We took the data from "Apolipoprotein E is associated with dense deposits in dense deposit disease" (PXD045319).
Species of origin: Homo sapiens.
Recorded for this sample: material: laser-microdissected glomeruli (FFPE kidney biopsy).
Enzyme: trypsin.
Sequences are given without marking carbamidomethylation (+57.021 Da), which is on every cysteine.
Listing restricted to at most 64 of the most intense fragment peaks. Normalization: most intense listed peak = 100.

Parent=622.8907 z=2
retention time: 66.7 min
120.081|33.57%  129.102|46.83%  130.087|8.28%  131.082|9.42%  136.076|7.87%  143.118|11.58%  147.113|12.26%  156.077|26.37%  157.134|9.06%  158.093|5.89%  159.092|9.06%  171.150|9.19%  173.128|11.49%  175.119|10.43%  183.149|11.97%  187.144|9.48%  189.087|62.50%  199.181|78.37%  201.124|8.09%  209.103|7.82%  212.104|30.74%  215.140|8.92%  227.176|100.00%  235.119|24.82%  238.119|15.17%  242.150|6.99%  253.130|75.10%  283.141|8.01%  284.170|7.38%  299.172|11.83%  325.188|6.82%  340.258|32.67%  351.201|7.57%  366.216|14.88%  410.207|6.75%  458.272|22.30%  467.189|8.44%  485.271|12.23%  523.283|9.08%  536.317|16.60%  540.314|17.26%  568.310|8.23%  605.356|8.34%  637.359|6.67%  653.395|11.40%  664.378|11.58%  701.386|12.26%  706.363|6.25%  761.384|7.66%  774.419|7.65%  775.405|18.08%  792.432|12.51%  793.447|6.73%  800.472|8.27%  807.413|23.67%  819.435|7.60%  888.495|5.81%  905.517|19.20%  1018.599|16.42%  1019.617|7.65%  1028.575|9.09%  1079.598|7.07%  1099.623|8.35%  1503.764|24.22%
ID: LLLLQQGLLPH
Match probability: 99%
Modifications: none | Elemental formula: C59H101N15O14 | Mass error: +1.3 ppm | Backbone bonds with an ion: 8 of 10 | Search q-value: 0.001 | Organism: Homo sapiens | Measured neutral mass: 1243.767 Da | Residues whose order the peaks leave open: G7-L8
Annotation: 156.077 = y1; 199.181 = a2; 227.176 = b2; 235.119 = y2-H2O; 253.130 = y2; 299.172 = internal QGL; 340.258 = b3; 366.216 = y3; 536.317 = y5; 664.378 = y6; 775.405 = y7-NH3; 792.432 = y7; 888.495 = y8-NH3; 905.517 = y8; 1018.599 = y9